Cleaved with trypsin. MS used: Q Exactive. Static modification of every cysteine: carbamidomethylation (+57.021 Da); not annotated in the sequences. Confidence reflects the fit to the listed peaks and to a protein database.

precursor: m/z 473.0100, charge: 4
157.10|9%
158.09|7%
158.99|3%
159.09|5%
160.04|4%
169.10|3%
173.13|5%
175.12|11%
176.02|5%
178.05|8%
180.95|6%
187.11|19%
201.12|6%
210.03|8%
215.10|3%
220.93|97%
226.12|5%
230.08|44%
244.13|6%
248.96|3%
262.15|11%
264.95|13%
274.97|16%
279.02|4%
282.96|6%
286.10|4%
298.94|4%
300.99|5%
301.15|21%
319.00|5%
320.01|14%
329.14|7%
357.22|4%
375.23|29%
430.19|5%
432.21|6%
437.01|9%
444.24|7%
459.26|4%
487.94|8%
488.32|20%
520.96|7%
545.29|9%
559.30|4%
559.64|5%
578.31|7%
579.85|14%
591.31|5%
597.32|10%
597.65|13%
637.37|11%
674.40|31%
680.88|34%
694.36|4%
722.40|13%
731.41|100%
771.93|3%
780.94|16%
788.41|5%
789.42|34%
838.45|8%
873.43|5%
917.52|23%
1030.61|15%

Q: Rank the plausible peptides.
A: VGGDVTSDKLKDWLISR, probability 99%

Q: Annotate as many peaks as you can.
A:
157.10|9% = b2
158.09|7% = y1-NH3
158.99|3% = n/a
159.09|5% = immonium W
160.04|4% = n/a
169.10|3% = n/a
173.13|5% = VT-CO internal
175.12|11% = y1
176.02|5% = n/a
178.05|8% = n/a
180.95|6% = n/a
187.11|19% = DV-CO internal
201.12|6% = VT internal
210.03|8% = n/a
215.10|3% = DV internal
220.93|97% = n/a
226.12|5% = n/a
230.08|44% = GGD internal
244.13|6% = DK internal
248.96|3% = n/a
262.15|11% = y2
264.95|13% = n/a
274.97|16% = n/a
279.02|4% = n/a
282.96|6% = n/a
286.10|4% = n/a
298.94|4% = n/a
300.99|5% = n/a
301.15|21% = a4
319.00|5% = n/a
320.01|14% = n/a
329.14|7% = b4
357.22|4% = DKL internal
375.23|29% = y3
430.19|5% = n/a
432.21|6% = TSDK internal
437.01|9% = n/a
444.24|7% = SDKL internal
459.26|4% = y7²⁺
487.94|8% = y12³⁺
488.32|20% = y4
520.96|7% = y13³⁺
545.29|9% = n/a
559.30|4% = y14³⁺
559.64|5% = n/a
578.31|7% = y15³⁺
579.85|14% = y9²⁺
591.31|5% = n/a
597.32|10% = y16³⁺
597.65|13% = y16³⁺ M+1
637.37|11% = y10²⁺
674.40|31% = y5
680.88|34% = y11²⁺
694.36|4% = n/a
722.40|13% = y12-H2O²⁺
731.41|100% = y12²⁺
771.93|3% = y13-H2O²⁺
780.94|16% = y13²⁺
788.41|5% = n/a
789.42|34% = y6
838.45|8% = y14²⁺
873.43|5% = n/a
917.52|23% = y7
1030.61|15% = y8

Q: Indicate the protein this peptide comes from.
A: Leucine--tRNA ligase, mitochondrial (LARS2, Q15031, Homo sapiens), residues 435 to 451.